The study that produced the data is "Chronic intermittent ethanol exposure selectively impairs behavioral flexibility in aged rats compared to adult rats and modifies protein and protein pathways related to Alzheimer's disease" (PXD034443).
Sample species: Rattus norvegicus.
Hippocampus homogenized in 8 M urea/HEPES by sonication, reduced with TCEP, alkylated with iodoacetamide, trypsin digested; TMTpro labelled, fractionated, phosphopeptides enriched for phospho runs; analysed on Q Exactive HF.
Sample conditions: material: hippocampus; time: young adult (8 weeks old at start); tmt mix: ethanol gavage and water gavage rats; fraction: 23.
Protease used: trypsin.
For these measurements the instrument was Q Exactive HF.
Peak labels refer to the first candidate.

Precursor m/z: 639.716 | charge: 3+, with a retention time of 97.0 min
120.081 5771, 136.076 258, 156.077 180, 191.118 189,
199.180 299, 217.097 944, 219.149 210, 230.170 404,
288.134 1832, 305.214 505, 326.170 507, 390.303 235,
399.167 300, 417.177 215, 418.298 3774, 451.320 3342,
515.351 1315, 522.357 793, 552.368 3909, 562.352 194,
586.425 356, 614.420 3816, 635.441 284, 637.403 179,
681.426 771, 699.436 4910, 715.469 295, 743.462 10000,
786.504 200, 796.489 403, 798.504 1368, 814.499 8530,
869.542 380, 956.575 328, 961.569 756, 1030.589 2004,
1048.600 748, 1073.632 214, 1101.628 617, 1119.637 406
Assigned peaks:
743.462  b4
814.499  b5
120.081  immonium F
699.436  y3
552.368  y2
614.420  b3
418.298  b1
451.320  y1
1030.589  b7-H2O
798.504  y4
515.351  b2
681.426  y3-H2O
961.569  b6
1048.600  b7
1101.628  b8-H2O
326.170  internal PVE
305.214  cleaved tag
1119.637  b8
796.489  b5-H2O
869.542  y5
586.425  a3
956.575  y6
715.469  a4
390.303  a1
786.504  a5
Likeliest peptide: (tmtpro)-LPVEAFSAVFTK(tmtpro)
Match confidence: secure
Modifications: a TMTpro tag on the N-terminus and a TMTpro tag on K12
Molecular formula: C79[13C]14H147N15[15N]4O23
Bonds covered: 11 of 11
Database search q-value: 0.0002
Protein: Patatin-like phospholipase domain containing 6 (Pnpla6, M0R715)
Residues: 280-291
Species: Rattus norvegicus
Precursor neutral mass: 1916.126 Da